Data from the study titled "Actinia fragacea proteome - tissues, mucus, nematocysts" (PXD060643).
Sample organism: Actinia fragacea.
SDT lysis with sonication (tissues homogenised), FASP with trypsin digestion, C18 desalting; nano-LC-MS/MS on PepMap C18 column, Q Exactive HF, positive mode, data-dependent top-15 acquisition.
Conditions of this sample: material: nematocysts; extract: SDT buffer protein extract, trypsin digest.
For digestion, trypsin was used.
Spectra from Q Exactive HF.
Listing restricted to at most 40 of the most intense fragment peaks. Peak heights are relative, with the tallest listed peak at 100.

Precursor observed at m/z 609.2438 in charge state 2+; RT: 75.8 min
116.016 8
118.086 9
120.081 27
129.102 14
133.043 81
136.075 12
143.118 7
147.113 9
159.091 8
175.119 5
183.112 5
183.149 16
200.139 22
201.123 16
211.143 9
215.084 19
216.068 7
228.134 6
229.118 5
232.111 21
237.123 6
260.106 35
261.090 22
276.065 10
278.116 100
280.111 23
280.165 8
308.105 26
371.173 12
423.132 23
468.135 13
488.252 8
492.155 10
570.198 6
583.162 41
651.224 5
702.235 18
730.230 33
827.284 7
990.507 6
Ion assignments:
m/z 118.086: y1 +V
m/z 278.116: y2 +C(+57.02)
m/z 488.252: y4 +PI
m/z 308.105: b2 +C(+57.02)F
m/z 468.135: b3 +C(+57.02)
m/z 583.162: b4 +D
m/z 730.230: b5 +F
m/z 827.284: b6 +P
m/z 260.106: y2-H2O
m/z 133.043: a1
m/z 280.111: a2
m/z 702.235: a5
m/z 183.149: int. PI-CO
m/z 211.143: int. PI
m/z 276.065: int. C(+57.02)D
m/z 371.173: int. PIC(+57.02)
m/z 423.132: int. FC(+57.02)D
m/z 570.198: int. FC(+57.02)DF
m/z 120.081: imm. F
Match: C(+57.02)FC(+57.02)DFPIC(+57.02)V
Estimated confidence: 99%
Elemental formula: C53H76N12O15S3 | Matched intensity: 69% | Observed mass: 1216.473 Da | Order not fixed by the main ion series: C1-F2